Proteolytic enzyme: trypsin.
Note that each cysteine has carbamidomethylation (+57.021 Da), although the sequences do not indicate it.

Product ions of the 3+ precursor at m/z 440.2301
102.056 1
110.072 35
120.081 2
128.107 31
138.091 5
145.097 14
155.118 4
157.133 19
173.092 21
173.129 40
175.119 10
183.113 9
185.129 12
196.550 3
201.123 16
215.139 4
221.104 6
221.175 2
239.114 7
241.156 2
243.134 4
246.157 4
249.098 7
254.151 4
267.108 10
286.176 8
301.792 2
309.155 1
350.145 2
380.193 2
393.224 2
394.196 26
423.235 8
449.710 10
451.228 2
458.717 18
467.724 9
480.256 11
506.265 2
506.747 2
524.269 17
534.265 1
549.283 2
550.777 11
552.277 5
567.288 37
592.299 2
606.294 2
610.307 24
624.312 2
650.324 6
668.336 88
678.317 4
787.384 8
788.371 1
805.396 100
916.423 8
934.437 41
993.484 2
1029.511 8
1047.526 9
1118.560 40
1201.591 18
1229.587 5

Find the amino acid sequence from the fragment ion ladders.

Precursor at m/z 440.2301 and 3+, hence neutral mass 1317.668 Da.

With water plus a proton (19.018) as the starting point, the y ladder from the C-terminus reads:
y1 175.119: +156.101 = R
y2 246.157: +71.038 = A
y3 393.224: +147.067 = F
y4 480.256: +87.032 = S
y5 567.288: +87.032 = S
y6 668.336: +101.048 = T
y7 805.396: +137.060 = H
y8 934.437: +129.041 = E
y9 1047.526: +113.089 = L/I
y10 1118.560: +71.034 = A
From the end of the y ladder to the whole peptide (MH+): 200.12 = a gap that fits L/I + S, or T + V (order open)

Together the steps give <200.12>ALEHTSSFAR, with each open stretch written as its mass. Read L as L or I.

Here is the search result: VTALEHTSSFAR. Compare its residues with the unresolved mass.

VT weighs 200.116, for the gap of 200.12.
Peptide mass: 1317.668 Da (calculated).

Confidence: secure, 99%
Peak assignments: 102.056 (imm E), 110.072 (imm H), 120.081 (imm F), 145.097 (internal TA-CO), 157.133 (internal AL-CO), 173.092 (internal TA), 173.129 (a2), 175.119 (y1), 183.113 (b2-H2O), 185.129 (internal AL), 201.123 (b2), 215.139 (internal LE-CO), 221.104 (internal HT-H2O), 239.114 (internal HT), 243.134 (internal LE), 246.157 (y2), 249.098 (internal EH-H2O), 254.151 (b3-H2O), 267.108 (internal EH), 286.176 (internal TAL), 380.193 (internal LEH), 393.224 (y3), 394.196 (y7-H2O++), 451.228 (internal ALEH), 458.717 (y8-H2O++), 467.724 (y8++), 480.256 (y4), 524.269 (y9++), 549.283 (y5-H2O), 550.777 (y10-H2O++), 567.288 (y5), 610.307 (y11++), 650.324 (y6-H2O), 668.336 (y6), 787.384 (y7-H2O), 788.371 (y7-NH3), 805.396 (y7), 916.423 (y8-H2O), 934.437 (y8), 1029.511 (y9-H2O), 1047.526 (y9), 1118.560 (y10), 1201.591 (y11-H2O)